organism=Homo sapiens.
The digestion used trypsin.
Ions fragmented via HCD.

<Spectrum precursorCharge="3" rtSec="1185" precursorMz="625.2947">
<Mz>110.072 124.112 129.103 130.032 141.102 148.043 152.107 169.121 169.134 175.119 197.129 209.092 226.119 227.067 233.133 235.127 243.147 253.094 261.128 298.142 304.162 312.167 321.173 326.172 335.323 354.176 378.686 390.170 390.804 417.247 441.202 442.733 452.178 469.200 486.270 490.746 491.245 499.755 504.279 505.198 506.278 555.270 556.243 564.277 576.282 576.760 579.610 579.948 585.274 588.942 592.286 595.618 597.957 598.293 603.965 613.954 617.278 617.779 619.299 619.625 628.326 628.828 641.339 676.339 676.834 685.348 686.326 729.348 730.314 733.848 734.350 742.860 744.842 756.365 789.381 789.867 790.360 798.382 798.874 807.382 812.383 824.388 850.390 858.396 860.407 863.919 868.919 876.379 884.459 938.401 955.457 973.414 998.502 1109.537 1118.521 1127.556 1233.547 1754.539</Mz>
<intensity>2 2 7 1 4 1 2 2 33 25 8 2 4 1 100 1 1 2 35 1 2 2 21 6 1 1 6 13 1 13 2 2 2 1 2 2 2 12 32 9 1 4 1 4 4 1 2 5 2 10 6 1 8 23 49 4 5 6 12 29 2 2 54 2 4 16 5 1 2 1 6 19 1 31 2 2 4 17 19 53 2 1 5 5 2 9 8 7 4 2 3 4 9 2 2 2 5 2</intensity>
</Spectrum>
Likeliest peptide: M(ox)IEDNKENKDHSLER, 99%
Mass error: -0.7 ppm; Observed mass: 1872.862 Da; Residues the ladder does not order: none
Explained peaks: {"110.072": "H immonium", "175.119": "y1", "197.129": "b2-CH4SO", "233.133": "a2", "243.147": "internal NK", "253.094": "internal DH", "261.128": "b2", "304.162": "y2", "312.167": "y5-H2O 2+", "321.173": "y5 2+", "326.172": "b3-CH4SO", "378.686": "y6 2+", "390.170": "b3", "417.247": "y3", "441.202": "b4-CH4SO", "442.733": "y7 2+", "486.270": "y4-H2O", "490.746": "y8-H2O 2+", "491.245": "y8-NH3 2+", "499.755": "y8 2+", "504.279": "y4", "505.198": "b4", "555.270": "y9-H2O 2+", "564.277": "y9 2+", "576.282": "y14 3+", "603.965": "p-CH4SO 3+", "617.278": "b10 2+", "617.779": "b10 2+ isotope", "619.299": "p-H2O 3+", "619.625": "p-NH3 3+", "628.326": "y10 2+", "628.828": "y10 2+ isotope", "641.339": "y5", "676.339": "y11-H2O 2+", "676.834": "y11-NH3 2+", "685.348": "y11 2+", "730.314": "b6-NH3", "733.848": "y12-H2O 2+", "734.350": "y12-NH3 2+", "742.860": "y12 2+", "756.365": "y6", "798.382": "y13-H2O 2+", "798.874": "y13-NH3 2+", "807.382": "y13 2+", "812.383": "b7-CH4SO", "850.390": "b14 2+", "863.919": "y14 2+", "876.379": "b7", "884.459": "y7", "998.502": "y8", "1109.537": "y9-H2O", "1118.521": "b9", "1127.556": "y9", "1233.547": "b10"}